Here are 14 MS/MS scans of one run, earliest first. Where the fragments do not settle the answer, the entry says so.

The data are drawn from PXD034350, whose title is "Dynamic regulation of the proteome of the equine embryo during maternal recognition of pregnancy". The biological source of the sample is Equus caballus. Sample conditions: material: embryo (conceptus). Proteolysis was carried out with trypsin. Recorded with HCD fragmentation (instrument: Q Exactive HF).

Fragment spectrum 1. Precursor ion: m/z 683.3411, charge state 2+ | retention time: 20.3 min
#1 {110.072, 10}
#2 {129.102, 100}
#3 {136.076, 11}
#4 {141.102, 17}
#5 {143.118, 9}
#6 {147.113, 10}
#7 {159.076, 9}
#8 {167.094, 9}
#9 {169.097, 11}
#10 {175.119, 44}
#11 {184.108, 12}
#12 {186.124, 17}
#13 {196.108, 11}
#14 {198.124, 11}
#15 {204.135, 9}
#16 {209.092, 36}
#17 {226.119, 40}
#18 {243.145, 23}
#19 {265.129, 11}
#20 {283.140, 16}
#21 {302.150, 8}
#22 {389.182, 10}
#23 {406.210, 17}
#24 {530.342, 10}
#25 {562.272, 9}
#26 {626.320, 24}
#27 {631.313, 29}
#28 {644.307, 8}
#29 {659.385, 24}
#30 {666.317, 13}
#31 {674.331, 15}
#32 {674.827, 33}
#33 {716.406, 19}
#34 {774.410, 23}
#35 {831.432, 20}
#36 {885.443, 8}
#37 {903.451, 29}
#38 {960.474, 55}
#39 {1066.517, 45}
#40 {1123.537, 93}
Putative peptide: NKYEDE(+57.02)INKR, very low / NKYED(+57.02)EINKR, very low / NKYE(+57.02)DEINKR, very low
Marked peaks, taking the likeliest candidate: 136.08 [imm Y], 175.12 [y1], 226.12 [b2-17], 243.15 [b2], 389.18 [b3-17], 406.21 [b3], 530.34 [y4], 562.27 [y8^2+], 626.32 [y9^2+], 674.33 [parent-18^2+], 674.83 [parent-17^2+], 716.41 [y5], 831.43 [y6], 960.47 [y7], 1123.54 [y8]

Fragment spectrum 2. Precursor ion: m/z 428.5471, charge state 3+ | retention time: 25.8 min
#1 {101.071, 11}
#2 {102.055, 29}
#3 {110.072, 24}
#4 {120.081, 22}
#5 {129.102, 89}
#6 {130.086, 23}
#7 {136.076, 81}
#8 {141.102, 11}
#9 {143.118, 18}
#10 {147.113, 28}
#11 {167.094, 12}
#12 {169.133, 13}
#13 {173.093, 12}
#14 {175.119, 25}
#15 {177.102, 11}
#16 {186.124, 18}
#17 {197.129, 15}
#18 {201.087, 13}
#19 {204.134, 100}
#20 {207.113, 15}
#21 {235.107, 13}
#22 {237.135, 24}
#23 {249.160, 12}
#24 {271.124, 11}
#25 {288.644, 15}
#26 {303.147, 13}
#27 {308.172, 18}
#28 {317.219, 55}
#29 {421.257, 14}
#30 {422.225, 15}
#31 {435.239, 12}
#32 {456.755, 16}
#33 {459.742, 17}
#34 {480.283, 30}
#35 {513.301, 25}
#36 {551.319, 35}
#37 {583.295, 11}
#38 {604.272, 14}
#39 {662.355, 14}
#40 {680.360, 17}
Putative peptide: (+43.01)-MKETAEAYLGK, high
PTMs: carbamylation on the N-terminus
Error: -2.5 ppm
From protein: Endoplasmic reticulum chaperone BIP (HSPA5, F6YG82)
Residues whose order the peaks leave open: M1-K2, E3-A5
Marked peaks: 102.06 [imm E], 129.10 [y1-18], 130.09 [y1-17], 136.08 [imm Y], 147.11 [y1], 173.09 [internal TA], 186.12 [y2-18], 201.09 [internal AE], 204.13 [y2], 207.11 [internal AY-28], 235.11 [internal AY], 303.15 [b2], 317.22 [y3], 480.28 [y4], 551.32 [y5], 604.27 [b5], 662.36 [y6-18], 680.36 [y6]

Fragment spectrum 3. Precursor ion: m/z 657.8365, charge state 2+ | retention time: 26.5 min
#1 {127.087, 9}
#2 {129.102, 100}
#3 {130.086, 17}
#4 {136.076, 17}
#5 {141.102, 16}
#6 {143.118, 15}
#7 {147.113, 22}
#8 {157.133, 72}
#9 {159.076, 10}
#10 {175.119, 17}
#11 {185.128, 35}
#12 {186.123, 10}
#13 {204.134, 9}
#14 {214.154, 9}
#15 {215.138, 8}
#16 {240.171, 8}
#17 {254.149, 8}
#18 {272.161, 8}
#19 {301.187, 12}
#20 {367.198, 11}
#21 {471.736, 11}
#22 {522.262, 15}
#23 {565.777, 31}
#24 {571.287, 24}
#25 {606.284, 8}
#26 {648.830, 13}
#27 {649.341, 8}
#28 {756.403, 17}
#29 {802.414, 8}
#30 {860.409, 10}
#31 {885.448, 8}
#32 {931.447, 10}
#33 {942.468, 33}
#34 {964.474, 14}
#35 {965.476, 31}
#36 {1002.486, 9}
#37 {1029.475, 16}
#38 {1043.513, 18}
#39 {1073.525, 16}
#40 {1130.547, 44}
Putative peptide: ALSTGEK(+57.02)GFGYK, moderate
Marked peaks: 129.10 [y1-18], 130.09 [y1-17], 136.08 [imm Y], 147.11 [y1], 157.13 [a2], 159.08 [internal TG], 185.13 [b2], 254.15 [b3-18], 272.16 [b3], 367.20 [y3], 471.74 [y8^2+], 522.26 [y9^2+], 565.78 [y10^2+], 571.29 [y5], 648.83 [parent-18^2+], 756.40 [y6], 885.45 [y7], 931.45 [b9-17], 942.47 [y8], 1043.51 [y9], 1130.55 [y10]

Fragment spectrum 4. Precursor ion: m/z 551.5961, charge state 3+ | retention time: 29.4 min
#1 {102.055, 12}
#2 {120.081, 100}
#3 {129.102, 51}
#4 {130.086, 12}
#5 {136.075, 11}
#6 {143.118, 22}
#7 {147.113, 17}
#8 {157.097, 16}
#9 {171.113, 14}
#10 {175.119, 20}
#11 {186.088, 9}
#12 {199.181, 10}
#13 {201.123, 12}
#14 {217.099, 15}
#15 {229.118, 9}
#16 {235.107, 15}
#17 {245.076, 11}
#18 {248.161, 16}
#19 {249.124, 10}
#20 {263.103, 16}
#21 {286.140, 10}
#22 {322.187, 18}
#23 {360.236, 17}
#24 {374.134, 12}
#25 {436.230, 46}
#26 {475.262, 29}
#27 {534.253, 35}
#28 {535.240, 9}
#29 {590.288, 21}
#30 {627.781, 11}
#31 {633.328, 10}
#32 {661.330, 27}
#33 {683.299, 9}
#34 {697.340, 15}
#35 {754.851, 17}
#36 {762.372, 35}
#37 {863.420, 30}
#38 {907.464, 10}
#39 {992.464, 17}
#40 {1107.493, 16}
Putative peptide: LGVEFDETTADD(+57.02)RK, low
Marked peaks: 102.06 [imm E], 120.08 [imm F], 129.10 [y1-18], 130.09 [y1-17], 143.12 [a2], 147.11 [y1], 157.10 [internal GV], 171.11 [b2], 201.12 [internal VE-28], 229.12 [internal VE], 235.11 [internal FD-28], 245.08 [internal DE], 263.10 [internal FD], 286.14 [internal GVE], 475.26 [y3], 590.29 [y4], 627.78 [y10^2+], 683.30 [y11-18^2+], 762.37 [y6], 863.42 [y7], 992.46 [b9], 1107.49 [y9]

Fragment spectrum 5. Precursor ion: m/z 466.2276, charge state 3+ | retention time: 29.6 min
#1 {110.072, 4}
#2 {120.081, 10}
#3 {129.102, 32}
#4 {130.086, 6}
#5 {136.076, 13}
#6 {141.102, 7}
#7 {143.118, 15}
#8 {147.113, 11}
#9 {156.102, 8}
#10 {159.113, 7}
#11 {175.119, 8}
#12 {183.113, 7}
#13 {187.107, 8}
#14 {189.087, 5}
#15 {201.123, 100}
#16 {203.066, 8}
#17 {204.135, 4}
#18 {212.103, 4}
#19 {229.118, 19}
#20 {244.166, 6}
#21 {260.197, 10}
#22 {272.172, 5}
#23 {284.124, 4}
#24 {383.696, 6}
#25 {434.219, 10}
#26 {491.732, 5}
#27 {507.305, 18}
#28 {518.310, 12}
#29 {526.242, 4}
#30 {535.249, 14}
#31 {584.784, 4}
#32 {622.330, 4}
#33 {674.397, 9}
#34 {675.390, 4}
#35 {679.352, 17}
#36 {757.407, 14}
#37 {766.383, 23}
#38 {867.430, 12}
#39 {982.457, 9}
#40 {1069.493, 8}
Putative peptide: DIVSDTSGD(+57.02)FRK, very low / DIVSDTSGDFRK(+57.02), very low
Marked peaks, taking the likeliest candidate: 120.08 [imm F], 129.10 [y1-18], 130.09 [y1-17], 147.11 [y1], 159.11 [internal VS-28], 187.11 [internal VS], 189.09 [internal TS], 201.12 [a2], 203.07 [internal SD], 229.12 [b2], 383.70 [y6^2+], 434.22 [y7^2+], 491.73 [y8^2+], 526.24 [y9-18^2+], 535.25 [y9^2+], 584.78 [y10^2+], 622.33 [y4], 679.35 [y5], 766.38 [y6], 867.43 [y7], 982.46 [y8], 1069.49 [y9]

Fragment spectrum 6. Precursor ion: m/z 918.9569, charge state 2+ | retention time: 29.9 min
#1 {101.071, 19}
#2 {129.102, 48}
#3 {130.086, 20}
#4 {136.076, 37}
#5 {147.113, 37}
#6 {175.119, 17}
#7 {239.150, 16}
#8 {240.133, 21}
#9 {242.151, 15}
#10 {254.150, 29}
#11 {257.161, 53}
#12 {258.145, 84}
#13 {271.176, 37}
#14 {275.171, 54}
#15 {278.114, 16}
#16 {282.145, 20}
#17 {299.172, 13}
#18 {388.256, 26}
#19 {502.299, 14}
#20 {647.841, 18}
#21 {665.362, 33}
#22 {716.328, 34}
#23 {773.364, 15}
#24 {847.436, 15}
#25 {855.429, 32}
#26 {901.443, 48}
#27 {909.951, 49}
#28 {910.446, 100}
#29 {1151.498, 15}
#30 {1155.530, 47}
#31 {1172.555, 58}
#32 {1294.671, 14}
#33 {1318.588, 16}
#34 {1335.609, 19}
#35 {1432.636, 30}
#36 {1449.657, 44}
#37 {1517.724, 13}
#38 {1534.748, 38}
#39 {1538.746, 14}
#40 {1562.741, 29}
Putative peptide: (+57.02)-QLEDGRTLSDYNIQK, very low / QLED(+57.02)GRTLSDYNIQK, very low / QLE(+57.02)DGRTLSDYNIQK, very low
Marked peaks, taking the likeliest candidate: 101.07 [imm Q], 129.10 [y1-18], 130.09 [y1-17], 136.08 [imm Y], 147.11 [y1], 242.15 [internal IQ], 257.16 [y2-18], 258.15 [y2-17], 271.18 [a2], 275.17 [y2], 278.11 [internal YN], 282.15 [b2-17], 299.17 [b2], 388.26 [y3], 502.30 [y4], 647.84 [y11^2+], 665.36 [y5], 716.33 [b12-18^2+], 773.36 [b13-17^2+], 909.95 [parent-18^2+], 910.45 [parent-17^2+], 1155.53 [b10-17], 1172.56 [b10], 1294.67 [y11], 1318.59 [b11-17], 1335.61 [b11], 1432.64 [b12-17], 1449.66 [b12], 1534.75 [a13], 1538.75 [y13], 1562.74 [b13]

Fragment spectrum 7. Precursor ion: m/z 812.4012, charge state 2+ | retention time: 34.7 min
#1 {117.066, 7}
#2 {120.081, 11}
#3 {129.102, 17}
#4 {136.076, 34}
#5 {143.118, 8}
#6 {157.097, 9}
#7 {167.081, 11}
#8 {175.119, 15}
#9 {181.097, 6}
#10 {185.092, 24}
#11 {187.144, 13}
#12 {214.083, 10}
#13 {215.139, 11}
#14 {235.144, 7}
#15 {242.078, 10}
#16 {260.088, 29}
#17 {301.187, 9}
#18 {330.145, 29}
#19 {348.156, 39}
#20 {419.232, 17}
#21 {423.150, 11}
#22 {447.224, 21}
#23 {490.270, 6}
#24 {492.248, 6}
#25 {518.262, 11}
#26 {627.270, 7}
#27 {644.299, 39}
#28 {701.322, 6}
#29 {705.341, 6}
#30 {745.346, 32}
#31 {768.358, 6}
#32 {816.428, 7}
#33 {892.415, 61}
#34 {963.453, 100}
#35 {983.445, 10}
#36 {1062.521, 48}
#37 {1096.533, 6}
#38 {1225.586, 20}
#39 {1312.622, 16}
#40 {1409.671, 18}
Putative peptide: ITPSYVAFTPE(+57.02)GER, very low / ITPSYVAFTPEGE(+57.02)R, very low
Marked peaks, taking the likeliest candidate: 120.08 [imm F], 136.08 [imm Y], 157.10 [internal PS-28], 167.08 [internal PS-18], 175.12 [y1], 185.09 [internal PS], 187.14 [a2], 215.14 [b2], 330.15 [internal PSY-18], 348.16 [internal PSY], 419.23 [internal VAFT], 447.22 [internal PSYV], 518.26 [internal PSYVA], 627.27 [y5-17], 644.30 [y5], 705.34 [y12^2+], 745.35 [y6], 892.42 [y7], 963.45 [y8], 1062.52 [y9], 1225.59 [y10], 1312.62 [y11], 1409.67 [y12]

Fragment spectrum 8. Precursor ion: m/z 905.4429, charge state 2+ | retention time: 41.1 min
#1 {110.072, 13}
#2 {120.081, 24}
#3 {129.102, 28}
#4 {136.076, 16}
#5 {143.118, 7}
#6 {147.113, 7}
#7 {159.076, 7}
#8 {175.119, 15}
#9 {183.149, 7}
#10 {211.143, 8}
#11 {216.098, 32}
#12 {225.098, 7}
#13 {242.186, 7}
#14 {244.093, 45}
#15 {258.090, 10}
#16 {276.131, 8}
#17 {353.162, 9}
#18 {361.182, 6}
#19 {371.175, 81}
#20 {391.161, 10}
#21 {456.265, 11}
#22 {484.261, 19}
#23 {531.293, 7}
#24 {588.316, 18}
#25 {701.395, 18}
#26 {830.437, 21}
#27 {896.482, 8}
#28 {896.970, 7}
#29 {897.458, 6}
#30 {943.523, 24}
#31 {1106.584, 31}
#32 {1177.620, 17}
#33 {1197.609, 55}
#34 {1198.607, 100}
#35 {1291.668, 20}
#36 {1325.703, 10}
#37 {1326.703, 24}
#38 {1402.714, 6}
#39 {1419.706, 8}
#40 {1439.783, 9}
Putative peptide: (+57.02)-DAFQNAYLELGGLGER, low / D(+57.02)AFQNAYLELGGLGER, very low
Marked peaks, taking the likeliest candidate: 120.08 [imm F], 136.08 [imm Y], 175.12 [y1], 216.10 [a2], 244.09 [b2], 361.18 [y3], 391.16 [b3], 531.29 [y5], 588.32 [y6], 701.40 [y7], 830.44 [y8], 943.52 [y9], 1106.58 [y10], 1177.62 [y11], 1291.67 [y12]

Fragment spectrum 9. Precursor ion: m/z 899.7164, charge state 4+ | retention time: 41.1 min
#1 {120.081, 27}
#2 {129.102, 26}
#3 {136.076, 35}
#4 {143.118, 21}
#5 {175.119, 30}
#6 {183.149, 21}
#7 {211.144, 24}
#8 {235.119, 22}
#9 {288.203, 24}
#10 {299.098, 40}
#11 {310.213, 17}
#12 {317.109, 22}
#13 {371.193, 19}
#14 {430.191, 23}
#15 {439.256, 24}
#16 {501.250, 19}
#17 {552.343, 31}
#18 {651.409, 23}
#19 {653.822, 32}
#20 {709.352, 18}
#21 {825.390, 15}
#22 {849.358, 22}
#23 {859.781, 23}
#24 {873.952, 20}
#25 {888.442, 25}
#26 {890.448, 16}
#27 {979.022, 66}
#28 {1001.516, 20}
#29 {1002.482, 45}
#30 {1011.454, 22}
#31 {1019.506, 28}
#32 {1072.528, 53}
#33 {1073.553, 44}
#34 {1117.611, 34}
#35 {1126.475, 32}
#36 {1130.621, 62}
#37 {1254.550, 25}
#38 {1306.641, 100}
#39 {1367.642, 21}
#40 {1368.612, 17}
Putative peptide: QC(+57.02)IVAHPVNPPYYVPLVELVPHPETSPATVDR selected as M+1, high
PTMs: carbamidomethylation on C2
From protein: Crystallin lambda 1 (CRYL1, F7B232)
Residues whose order the peaks leave open: Q1-V4, A5-H6, P7-N9, P10-V14, P15-L16, V17-V20, P21-H22, P23-D31
Marked peaks: 136.08 [imm Y], 175.12 [y1], 183.15 [internal PL-28], 211.14 [internal PL], 235.12 [internal HP], 310.21 [internal VPL], 439.26 [internal PLVE], 501.25 [b4], 552.34 [internal PLVEL], 651.41 [internal PLVELV], 653.82 [y12^2+], 709.35 [b6], 873.95 [y16^2+], 888.44 [b8-17], 979.02 [y18^2+], 1002.48 [b9-17], 1019.51 [b9], 1072.53 [y10], 1306.64 [y12]

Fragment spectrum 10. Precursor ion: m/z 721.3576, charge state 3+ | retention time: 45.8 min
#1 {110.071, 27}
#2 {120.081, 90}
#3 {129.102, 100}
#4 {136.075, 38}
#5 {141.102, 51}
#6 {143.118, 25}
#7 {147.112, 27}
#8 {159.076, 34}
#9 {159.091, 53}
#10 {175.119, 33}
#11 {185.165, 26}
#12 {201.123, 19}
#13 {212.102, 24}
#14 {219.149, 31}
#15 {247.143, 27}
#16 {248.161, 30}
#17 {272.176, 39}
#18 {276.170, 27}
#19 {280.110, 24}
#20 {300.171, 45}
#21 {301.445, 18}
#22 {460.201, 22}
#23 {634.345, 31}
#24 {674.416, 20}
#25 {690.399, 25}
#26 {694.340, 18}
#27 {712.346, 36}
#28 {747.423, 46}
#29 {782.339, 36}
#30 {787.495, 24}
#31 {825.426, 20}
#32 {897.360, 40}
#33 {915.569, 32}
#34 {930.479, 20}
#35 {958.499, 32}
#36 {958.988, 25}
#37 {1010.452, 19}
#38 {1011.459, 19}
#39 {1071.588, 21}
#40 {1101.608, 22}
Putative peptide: IWC(+57.02)FGPDGTGPNILTD(+57.02)ITK, low
Marked peaks: 120.08 [imm F], 129.10 [y1-18], 147.11 [y1], 159.09 [imm W], 248.16 [y2], 272.18 [a2], 300.17 [b2], 460.20 [b3], 634.35 [y5], 747.42 [y6]

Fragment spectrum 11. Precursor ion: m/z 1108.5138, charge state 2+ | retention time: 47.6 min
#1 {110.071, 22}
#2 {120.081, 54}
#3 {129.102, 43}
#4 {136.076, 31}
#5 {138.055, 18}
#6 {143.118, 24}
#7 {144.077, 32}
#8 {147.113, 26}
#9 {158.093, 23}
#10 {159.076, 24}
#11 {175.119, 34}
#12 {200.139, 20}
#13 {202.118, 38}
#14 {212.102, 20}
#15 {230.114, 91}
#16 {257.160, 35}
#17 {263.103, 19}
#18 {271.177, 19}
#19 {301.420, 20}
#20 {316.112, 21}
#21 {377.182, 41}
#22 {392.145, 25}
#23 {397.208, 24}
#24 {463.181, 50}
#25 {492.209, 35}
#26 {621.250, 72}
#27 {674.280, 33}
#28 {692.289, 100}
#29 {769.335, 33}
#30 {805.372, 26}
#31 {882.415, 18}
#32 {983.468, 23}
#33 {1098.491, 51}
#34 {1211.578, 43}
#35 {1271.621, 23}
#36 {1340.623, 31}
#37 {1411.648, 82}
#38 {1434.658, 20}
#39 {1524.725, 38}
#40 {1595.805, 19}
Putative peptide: (+57.02)-TAFDEAIAELDTLNEESYK, high
PTMs: carbamidomethylation on the N-terminus
Error: -1.7 ppm
From protein: Tyrosine 3-monooxygenase/tryptophan 5-monooxygenase activation protein beta (YWHAB, A0A9L0RLM0)
Residues whose order the peaks leave open: N14-E16, S17-Y18
Marked peaks: 120.08 [imm F], 129.10 [y1-18], 136.08 [imm Y], 147.11 [y1], 159.08 [b1], 202.12 [a2], 212.10 [b2-18], 230.11 [b2], 263.10 [internal FD], 316.11 [internal DEA], 377.18 [b3], 392.15 [internal FDE], 397.21 [y3], 463.18 [internal AFDE], 492.21 [b4], 621.25 [b5], 674.28 [b6-18], 692.29 [b6], 769.34 [y6], 805.37 [b7], 882.42 [y7], 983.47 [y8], 1098.49 [y9], 1211.58 [y10], 1340.62 [y11], 1411.65 [y12]

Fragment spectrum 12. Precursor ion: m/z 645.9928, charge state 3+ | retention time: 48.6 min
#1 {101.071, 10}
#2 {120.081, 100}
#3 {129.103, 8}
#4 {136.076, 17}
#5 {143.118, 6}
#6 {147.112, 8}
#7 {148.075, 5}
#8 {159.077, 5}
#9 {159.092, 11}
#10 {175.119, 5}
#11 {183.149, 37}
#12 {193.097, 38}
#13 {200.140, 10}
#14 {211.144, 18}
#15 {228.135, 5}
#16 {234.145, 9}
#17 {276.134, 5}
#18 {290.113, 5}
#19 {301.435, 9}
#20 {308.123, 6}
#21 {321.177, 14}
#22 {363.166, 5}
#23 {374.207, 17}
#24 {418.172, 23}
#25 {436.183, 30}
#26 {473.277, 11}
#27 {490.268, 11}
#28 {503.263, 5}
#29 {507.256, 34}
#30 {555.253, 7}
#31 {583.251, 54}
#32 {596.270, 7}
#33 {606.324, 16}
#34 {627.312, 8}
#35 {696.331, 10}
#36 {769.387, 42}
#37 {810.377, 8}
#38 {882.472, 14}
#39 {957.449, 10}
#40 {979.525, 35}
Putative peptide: (+57.02)-YSQFINFPIYVWSSK, moderate
Marked peaks: 101.07 [imm Q], 120.08 [imm F], 129.10 [y1-18], 136.08 [imm Y], 147.11 [y1], 159.09 [imm W], 183.15 [internal PI-28], 193.10 [a1], 200.14 [internal IN-28], 211.14 [internal PI], 228.14 [internal IN], 234.15 [y2], 276.13 [internal QF], 290.11 [b2-18], 308.12 [b2], 321.18 [y3], 363.17 [internal SQF], 374.21 [internal PIY], 418.17 [b3-18], 436.18 [b3], 473.28 [internal PIYV], 490.27 [y8^2+], 503.26 [internal QFIN], 507.26 [y4], 555.25 [a4], 583.25 [b4], 606.32 [y5], 696.33 [b5], 769.39 [y6], 810.38 [b6], 882.47 [y7], 957.45 [b7], 979.53 [y8]

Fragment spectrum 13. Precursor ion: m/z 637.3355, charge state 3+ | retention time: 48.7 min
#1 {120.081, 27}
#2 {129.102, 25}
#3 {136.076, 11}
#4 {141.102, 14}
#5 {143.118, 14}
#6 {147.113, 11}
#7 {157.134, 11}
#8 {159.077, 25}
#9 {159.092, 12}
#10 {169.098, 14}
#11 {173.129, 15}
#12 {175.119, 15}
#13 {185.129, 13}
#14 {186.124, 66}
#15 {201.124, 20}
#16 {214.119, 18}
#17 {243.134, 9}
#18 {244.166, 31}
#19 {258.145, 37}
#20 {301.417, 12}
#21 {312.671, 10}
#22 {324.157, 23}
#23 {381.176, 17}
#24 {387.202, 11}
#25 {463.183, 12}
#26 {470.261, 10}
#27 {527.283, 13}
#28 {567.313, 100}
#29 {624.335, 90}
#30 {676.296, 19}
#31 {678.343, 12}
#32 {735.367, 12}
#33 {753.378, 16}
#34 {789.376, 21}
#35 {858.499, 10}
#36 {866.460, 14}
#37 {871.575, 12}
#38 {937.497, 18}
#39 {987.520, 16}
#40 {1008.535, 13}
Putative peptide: NVFDEAILAALEPPE(+57.02)PK, moderate
Marked peaks: 120.08 [imm F], 129.10 [y1-18], 147.11 [y1], 157.13 [internal AI-28], 185.13 [internal AI], 186.12 [a2], 214.12 [b2], 243.13 [internal LE], 244.17 [y2], 312.67 [y5^2+], 324.16 [internal EPP], 381.18 [internal PPE(+57.02)], 463.18 [internal FDEA], 527.28 [y4], 624.34 [y5], 676.30 [b6], 735.37 [y6-18], 753.38 [y6], 789.38 [b7], 866.46 [y7], 937.50 [y8], 1008.54 [y9]

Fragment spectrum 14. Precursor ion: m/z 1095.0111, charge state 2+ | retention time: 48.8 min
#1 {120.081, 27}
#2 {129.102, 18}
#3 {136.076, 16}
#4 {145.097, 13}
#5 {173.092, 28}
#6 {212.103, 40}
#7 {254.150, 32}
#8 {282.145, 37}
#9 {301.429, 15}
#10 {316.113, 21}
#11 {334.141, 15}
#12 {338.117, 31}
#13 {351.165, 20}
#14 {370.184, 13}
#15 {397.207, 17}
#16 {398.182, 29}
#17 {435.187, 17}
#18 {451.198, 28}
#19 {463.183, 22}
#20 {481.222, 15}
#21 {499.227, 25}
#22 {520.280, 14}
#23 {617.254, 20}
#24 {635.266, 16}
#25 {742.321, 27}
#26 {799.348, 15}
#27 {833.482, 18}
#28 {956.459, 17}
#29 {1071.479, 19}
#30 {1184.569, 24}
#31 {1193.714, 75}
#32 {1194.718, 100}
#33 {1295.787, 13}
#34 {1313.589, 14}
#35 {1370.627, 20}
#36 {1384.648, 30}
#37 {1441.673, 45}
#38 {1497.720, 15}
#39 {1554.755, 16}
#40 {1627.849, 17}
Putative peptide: TAFDEAIAE(+57.02)LDTLSEESYK, moderate
Marked peaks: 120.08 [imm F], 129.10 [y1-18], 136.08 [imm Y], 145.10 [a2], 173.09 [b2], 316.11 [internal DEA], 334.14 [internal AFD], 397.21 [y3], 435.19 [b4], 463.18 [internal AFDE], 617.25 [b6-18], 635.27 [b6], 742.32 [y6], 956.46 [y8], 1071.48 [y9], 1184.57 [y10], 1370.63 [y11], 1441.67 [y12], 1554.76 [y13]